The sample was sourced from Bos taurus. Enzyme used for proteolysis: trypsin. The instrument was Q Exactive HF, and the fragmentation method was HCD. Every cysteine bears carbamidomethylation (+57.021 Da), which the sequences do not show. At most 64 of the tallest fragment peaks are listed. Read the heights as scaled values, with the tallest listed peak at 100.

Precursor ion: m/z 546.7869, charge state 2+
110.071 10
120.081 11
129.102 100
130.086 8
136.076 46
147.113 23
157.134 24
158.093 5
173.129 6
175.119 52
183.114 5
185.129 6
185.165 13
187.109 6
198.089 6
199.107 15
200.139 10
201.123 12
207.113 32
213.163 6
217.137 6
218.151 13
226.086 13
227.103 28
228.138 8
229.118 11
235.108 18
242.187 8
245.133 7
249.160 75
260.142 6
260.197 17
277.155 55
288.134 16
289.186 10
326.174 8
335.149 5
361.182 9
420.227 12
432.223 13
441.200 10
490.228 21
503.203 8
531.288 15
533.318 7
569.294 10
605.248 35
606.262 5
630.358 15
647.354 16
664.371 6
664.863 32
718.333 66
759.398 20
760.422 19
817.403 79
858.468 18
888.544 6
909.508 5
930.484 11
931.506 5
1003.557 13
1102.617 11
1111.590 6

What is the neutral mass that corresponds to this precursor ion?
Subtract 1.00728 from the m/z and multiply the result by 2: 1091.559 Da.

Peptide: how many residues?
10 residues in total.

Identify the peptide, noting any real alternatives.
#1 SFVEVVGAER (confident, 99%)

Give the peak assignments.
120.081: imm(F), 158.093: y1-NH3, 175.119: y1, 207.113: a2, 235.108: b2, 432.223: y4, 531.288: y5, 630.358: y6, 759.398: y7, 858.468: y8
Further peaks fit a co-eluting peptide: ALKPEVDKLNIMAAK (3+), giving 147.113: y1, 185.129: b2, 218.151: y2, 289.186: y3, 420.227: y4, 647.354: y6, 1003.557: y9